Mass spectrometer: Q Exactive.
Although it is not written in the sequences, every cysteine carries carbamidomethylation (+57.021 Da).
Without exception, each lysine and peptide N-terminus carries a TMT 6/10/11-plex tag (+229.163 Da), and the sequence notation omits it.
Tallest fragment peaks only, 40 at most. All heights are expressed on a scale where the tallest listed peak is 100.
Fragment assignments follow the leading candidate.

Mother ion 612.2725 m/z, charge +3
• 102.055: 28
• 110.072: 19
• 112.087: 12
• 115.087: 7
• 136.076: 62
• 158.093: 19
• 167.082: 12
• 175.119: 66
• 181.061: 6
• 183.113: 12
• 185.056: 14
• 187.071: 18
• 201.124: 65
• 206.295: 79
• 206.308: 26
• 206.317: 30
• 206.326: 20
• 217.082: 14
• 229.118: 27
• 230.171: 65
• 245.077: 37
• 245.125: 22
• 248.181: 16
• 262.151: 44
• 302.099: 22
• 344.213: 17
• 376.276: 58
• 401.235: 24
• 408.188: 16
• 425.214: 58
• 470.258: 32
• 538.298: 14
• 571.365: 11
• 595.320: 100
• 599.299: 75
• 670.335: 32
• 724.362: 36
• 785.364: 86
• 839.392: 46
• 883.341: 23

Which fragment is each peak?
175.119: y1
262.151: y2
425.214: y3
538.298: y4
595.320: y5
724.362: y6
839.392: y7
344.213: b1
401.235: b2
883.341: b6
158.093: y1-NH3
245.125: y2-NH3
408.188: y3-NH3
470.258: b3-H3PO4
599.299: b4-H3PO4
670.335: b5-H3PO4
785.364: b6-H3PO4
187.071: int(AD)
201.124: int(DI-CO)
217.082: int(DE-CO)
229.118: int(DI)
245.077: int(DE)
302.099: int(DEG)
102.055: imm E
112.087: imm R-NH3
136.076: imm Y
230.171: whole tag

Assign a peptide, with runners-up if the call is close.
NGS(ph)EADIDEGLYSR (99%)

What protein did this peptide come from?
Ubiquitin-like modifier-activating enzyme 1 (UBA1, P22314), residues 44 to 57.